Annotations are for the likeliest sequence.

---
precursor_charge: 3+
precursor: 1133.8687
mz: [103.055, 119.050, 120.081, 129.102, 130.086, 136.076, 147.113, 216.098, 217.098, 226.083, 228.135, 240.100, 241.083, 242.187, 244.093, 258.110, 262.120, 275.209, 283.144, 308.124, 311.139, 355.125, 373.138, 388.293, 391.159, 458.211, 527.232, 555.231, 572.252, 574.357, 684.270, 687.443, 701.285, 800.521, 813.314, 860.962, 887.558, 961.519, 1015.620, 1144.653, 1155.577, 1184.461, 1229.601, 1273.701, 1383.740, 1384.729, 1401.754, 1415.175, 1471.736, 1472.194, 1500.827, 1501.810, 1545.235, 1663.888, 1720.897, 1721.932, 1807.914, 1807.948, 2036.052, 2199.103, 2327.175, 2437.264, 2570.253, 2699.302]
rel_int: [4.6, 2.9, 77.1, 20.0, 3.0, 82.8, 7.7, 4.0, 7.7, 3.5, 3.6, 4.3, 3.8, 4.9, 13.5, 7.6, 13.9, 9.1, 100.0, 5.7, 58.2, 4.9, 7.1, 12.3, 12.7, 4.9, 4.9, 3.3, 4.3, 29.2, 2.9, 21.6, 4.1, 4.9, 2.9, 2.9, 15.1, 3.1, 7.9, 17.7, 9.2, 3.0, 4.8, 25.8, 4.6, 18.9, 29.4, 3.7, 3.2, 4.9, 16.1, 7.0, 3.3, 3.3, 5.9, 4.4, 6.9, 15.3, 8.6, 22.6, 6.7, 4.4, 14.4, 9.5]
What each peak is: 120.08 imm(F); 129.10 y1-H2O; 130.09 y1-NH3; 136.08 imm(Y); 147.11 y1; 216.10 internal QS; 226.08 internal NE-H2O; 228.14 internal VQ; 240.10 internal EQ-H2O; 242.19 internal LK; 244.09 internal NE; 258.11 internal EQ; 262.12 internal FN; 275.21 y2; 283.14 a2; 308.12 internal SGY; 311.14 b2; 355.13 internal NEE-H2O; 373.14 internal NEE; 388.29 y3; 391.16 internal FNE; 458.21 b3; 555.23 b4-NH3; 572.25 b4; 574.36 y5; 684.27 b5-NH3; 687.44 y6; 701.29 b5; 800.52 y7; 813.31 b6-NH3; 860.96 y15++; 887.56 y8; 1015.62 y9; 1144.65 y10; 1155.58 y20-NH3++; 1184.46 b9-NH3; 1273.70 y11; 1383.74 y12-H2O; 1384.73 y12-NH3; 1401.75 y12; 1500.83 y13; 1545.24 y26++; 1663.89 y14; 1720.90 y15; 1807.95 y16; 2036.05 y18; 2199.10 y19; 2327.18 y20; 2570.25 y22; 2699.30 y23
Matches:
1. FYFNEENEQYDISGYVQEEQSIIGELKK | 0.99
Calculated monoisotopic mass: 3398.5830 Da
Source protein: GTPase HflX (hflX, P94478)
Species: Bacillus subtilis
Measured neutral mass: 3398.584 Da

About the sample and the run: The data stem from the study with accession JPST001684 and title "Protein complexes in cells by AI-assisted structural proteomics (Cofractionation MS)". Sample: Bacillus subtilis subsp. subtilis str. 168. The sample: strain: 168. Digestion was done with trypsin. The spectra were recorded on Q Exactive.